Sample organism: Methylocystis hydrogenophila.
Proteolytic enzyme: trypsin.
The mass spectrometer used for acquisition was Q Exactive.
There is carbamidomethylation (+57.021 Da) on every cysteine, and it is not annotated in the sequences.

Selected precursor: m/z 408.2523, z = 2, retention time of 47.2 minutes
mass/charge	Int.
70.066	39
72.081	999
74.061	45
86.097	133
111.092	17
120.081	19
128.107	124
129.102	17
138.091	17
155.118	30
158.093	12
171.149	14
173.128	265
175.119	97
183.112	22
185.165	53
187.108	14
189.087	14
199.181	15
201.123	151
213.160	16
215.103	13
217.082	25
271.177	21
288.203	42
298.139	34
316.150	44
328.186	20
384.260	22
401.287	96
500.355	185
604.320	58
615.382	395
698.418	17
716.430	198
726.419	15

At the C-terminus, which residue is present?
It is arginine (R).

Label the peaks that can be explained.
72.081	immonium V
74.061	immonium T
86.097	immonium L/I
158.093	y1-NH3
173.128	a2
175.119	y1
183.112	b2-H2O
185.165	internal VL-CO
187.108	internal DV-CO
189.087	internal TD-CO
201.123	b2
213.160	internal VL
215.103	internal DV
217.082	internal TD
271.177	y2-NH3
288.203	y2
298.139	b3-H2O
316.150	b3
328.186	internal DVL
384.260	y3-NH3
401.287	y3
500.355	y4
615.382	y5
698.418	y6-H2O
716.430	y6

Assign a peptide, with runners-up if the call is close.
VTDVLLR, very high

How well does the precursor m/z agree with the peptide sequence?
The error is -1.5 ppm, given a calculated m/z of 408.2529.

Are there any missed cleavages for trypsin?
There are none.